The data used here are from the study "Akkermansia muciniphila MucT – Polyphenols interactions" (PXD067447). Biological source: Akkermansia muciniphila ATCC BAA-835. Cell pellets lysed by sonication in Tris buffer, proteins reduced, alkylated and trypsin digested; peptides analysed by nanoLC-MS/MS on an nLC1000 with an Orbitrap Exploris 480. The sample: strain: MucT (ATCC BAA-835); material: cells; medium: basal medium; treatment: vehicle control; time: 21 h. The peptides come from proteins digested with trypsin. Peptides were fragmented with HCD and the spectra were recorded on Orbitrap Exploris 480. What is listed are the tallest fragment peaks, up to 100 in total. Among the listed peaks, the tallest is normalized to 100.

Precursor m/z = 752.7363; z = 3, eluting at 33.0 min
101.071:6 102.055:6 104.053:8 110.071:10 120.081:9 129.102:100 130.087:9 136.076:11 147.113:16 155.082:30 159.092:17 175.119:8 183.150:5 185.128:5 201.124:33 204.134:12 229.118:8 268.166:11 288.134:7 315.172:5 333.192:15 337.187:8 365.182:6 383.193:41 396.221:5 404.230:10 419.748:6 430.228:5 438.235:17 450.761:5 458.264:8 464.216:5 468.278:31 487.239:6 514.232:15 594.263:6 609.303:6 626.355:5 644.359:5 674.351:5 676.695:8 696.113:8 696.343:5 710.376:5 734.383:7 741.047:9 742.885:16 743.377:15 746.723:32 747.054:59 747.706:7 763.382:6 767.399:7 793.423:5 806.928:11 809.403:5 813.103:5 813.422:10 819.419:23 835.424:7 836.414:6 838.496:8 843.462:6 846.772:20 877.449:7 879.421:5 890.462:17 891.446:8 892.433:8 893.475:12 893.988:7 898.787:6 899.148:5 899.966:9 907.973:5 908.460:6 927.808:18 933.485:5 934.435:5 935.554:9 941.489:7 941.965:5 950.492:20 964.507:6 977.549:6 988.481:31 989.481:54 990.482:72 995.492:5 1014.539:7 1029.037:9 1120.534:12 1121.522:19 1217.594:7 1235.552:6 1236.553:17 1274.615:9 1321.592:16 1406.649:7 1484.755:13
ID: DLKTWKPLGPETAGMQVAWK - 99%
PTMs: none
Elemental formula: C104H162N26O28S
Monoisotopic mass: 2255.1773 Da
Error: +4.3 ppm
Matched intensity: 42%
Backbone bonds with an ion: 15 of 19
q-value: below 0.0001
Taxon: Akkermansia muciniphila
Labelled peaks:
101.071 immonium Q
102.055 immonium E
104.053 immonium M
129.102 y1-H2O
130.087 y1-NH3
147.113 y1
159.092 immonium W
201.124 a2
229.118 b2
268.166 int. PLG
333.192 y2
404.230 y3
458.264 b4
609.303 y11²⁺
676.695 y18³⁺
710.376 b13-H2O²⁺
742.885 y14²⁺
746.723 prec-H2O³⁺
747.054 prec-NH3³⁺
806.928 y15²⁺
813.422 b15²⁺
819.419 y7
877.449 b16²⁺
890.462 y8
891.446 y16-NH3²⁺
899.966 y16²⁺
941.489 y17-H2O²⁺
950.492 y17²⁺
1014.539 y18²⁺
1120.534 y10
1217.594 y11
1274.615 y12
1484.755 y14